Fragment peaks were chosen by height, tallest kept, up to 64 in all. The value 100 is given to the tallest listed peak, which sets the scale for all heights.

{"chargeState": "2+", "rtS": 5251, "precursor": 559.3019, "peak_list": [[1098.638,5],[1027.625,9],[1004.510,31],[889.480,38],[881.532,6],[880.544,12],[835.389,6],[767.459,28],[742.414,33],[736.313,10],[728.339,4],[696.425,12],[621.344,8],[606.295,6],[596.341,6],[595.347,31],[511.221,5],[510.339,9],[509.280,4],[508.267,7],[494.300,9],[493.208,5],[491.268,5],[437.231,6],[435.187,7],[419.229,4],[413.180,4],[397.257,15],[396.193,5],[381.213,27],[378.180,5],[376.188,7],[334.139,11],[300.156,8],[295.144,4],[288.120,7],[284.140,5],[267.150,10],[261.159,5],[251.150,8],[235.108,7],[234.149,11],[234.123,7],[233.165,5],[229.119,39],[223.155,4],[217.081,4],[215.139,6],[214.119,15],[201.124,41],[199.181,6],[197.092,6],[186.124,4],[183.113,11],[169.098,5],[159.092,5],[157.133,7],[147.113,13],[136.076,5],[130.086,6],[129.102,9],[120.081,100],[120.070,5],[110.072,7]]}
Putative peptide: LDFFTIFSK
Confidence in the match: 99%
Mass error: +3.3 ppm | Explained intensity: 59% | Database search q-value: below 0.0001 | Observed mass: 1116.589 Da | Order taken from the database: F7-S8
Peak assignments:
  147.11 y(1) +K
  381.21 y(3) +FS
  494.30 y(4) +I
  595.35 y(5) +T
  742.41 y(6) +F
  889.48 y(7) +F
  1004.51 y(8) +D
  229.12 b(2) +LD
  376.19 b(3) +F
  129.10 y(1)-H2O
  130.09 y(1)-NH3
  606.30 b(5)-H2O
  201.12 a(2)
  215.14 internal TI
  233.17 internal IF-CO
  235.11 internal FS
  261.16 internal IF
  267.15 internal FF-CO
  295.14 internal FF
  378.18 internal FFT-H2O
  396.19 internal FFT
  509.28 internal FFTI
  511.22 internal DFFT
  120.08 imm F

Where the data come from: This sample is of Mus musculus origin. Sample conditions: material: primary myoblasts; genotype: floxed control (Tnf flox); time: 2 days differentiation; extract: cytoplasmic protein fraction. Proteolysis was carried out with trypsin. Fragmentation by HCD; spectra measured on Orbitrap Exploris 480.